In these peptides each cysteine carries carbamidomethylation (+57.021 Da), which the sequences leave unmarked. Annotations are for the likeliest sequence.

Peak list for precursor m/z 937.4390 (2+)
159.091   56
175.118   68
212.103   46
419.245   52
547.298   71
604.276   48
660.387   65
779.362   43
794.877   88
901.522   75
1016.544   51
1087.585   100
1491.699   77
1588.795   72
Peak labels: y1 = 175.12, y3 = 419.25, y4 = 547.30, y5 = 660.39, y7 = 901.52, y8 = 1016.54, y9 = 1087.59, y12 = 1491.70, y13++ = 794.88
Candidate: GDLPDCEADQLLQMIR [high]
Molecular formula: C77H128N22O28S2
Calculated mass: 1872.8710 Da
Precursor error: -4.0 ppm
From protein: Ataxin-3 (ATXN3, P54252)
Protein positions: 167-182
Taxon: Homo sapiens
Residues the ladder does not order: G1-L3, D5-E7, Q10-L11, M14-I15

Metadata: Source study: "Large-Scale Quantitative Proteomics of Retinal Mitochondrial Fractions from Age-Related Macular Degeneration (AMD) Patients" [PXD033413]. Sample species: Homo sapiens. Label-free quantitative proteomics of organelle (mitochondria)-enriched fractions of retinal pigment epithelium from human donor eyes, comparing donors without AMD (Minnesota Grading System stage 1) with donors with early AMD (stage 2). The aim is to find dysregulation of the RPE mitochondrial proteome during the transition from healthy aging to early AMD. Sample conditions: material: retinal pigment epithelium, organelle-enriched fraction; clinical group: early AMD (Minnesota Grading System stage 2). Digestion: trypsin. The experiment used Orbitrap Fusion Lumos as its mass spectrometer.